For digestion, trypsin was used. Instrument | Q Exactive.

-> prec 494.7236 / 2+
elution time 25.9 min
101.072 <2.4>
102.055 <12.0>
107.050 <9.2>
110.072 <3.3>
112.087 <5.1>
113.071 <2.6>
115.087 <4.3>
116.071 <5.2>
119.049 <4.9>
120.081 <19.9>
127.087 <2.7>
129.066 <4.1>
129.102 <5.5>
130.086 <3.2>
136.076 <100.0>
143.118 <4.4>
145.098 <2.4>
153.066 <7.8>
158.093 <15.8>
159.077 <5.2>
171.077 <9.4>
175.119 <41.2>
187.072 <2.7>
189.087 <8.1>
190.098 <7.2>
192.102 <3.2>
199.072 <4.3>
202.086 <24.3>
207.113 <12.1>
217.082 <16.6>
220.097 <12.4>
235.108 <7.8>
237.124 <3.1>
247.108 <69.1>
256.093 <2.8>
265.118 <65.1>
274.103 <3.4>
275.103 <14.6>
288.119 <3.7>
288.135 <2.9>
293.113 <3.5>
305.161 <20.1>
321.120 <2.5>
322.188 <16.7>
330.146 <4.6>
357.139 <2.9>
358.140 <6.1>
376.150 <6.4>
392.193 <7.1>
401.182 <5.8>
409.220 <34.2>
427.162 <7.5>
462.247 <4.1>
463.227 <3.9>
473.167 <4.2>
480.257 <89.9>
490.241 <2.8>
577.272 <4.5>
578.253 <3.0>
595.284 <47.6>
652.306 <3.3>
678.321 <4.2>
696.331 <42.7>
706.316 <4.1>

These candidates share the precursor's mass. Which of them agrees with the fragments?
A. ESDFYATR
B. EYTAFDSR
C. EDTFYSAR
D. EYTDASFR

Best fit: D

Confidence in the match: 99%
Peak assignments: a1 at 102.06 | R-NH3 immonium at 112.09 | F immonium at 120.08 | Y immonium at 136.08 | y1-NH3 at 158.09 | int. AS at 159.08 | y1 at 175.12 | int. DA at 187.07 | int. TD-CO at 189.09 | int. TD-H2O at 199.07 | int. SF-CO at 207.11 | int. TD at 217.08 | int. SF at 235.11 | int. DAS-H2O at 256.09 | a2 at 265.12 | int. DAS at 274.10 | b2-H2O at 275.10 | int. TDA at 288.12 | b2 at 293.11 | y2-NH3 at 305.16 | y2 at 322.19 | b3-H2O at 376.15 | y3-NH3 at 392.19 | y3 at 409.22 | y4-H2O at 462.25 | y4-NH3 at 463.23 | y4 at 480.26 | y5-H2O at 577.27 | y5-NH3 at 578.25 | y5 at 595.28 | y6-H2O at 678.32 | y6 at 696.33